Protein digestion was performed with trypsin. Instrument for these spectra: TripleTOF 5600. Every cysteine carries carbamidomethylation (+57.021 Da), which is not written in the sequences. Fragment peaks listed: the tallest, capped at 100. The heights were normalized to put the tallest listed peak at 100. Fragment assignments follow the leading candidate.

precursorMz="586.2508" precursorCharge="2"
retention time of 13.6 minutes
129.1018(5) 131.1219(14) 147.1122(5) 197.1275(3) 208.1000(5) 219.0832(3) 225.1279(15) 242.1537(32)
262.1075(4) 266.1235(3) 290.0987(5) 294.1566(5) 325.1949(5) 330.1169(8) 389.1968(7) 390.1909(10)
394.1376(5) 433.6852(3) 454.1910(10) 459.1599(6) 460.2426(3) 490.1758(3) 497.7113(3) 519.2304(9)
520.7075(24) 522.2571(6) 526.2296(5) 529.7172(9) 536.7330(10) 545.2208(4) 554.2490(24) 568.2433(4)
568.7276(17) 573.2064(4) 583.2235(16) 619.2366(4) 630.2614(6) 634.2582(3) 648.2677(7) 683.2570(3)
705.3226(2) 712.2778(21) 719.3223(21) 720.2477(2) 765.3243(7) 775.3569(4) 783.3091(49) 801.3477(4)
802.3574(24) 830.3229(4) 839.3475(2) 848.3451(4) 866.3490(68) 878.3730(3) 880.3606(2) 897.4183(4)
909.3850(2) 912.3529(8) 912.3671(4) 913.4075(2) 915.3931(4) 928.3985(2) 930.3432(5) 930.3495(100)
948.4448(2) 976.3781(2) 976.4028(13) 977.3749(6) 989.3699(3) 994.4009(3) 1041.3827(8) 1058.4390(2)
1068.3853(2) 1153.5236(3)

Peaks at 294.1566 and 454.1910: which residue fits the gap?
The spacing comes out at 160.0344. That corresponds to cysteine (C) with carbamidomethylation, residue mass 160.0306.

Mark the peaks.
147.1122 [y1 +K], 294.1566 [y2 +M(ox)], 454.1910 [y3 +C], 583.2235 [y4 +E], 712.2778 [y5 +E], 783.3091 [y6 +A], 930.3432 [y7 +M(ox)], 242.1537 [b2 +LQ], 129.1018 [y1-H2O], 519.2304 [y4-CH4SO], 648.2677 [y5-CH4SO], 866.3490 [y7-CH4SO], 994.4009 [y8-CH4SO], 1041.3827 [y8-NH3], 520.7075 [y8-H2O^2], 225.1279 [b2-NH3], 554.2490 [precursor-CH4SO^2]

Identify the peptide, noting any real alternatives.
LQM(ox)AEECM(ox)K (secure, 99%)

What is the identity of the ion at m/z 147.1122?
The peak at m/z 147.1122 comes from y1, that is, the last residue (K), charge 1+.

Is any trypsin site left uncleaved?
It has none.

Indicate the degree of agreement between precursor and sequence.
m/z (calc) = 586.2432; error = +12.9 ppm.

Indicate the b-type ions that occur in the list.
b2.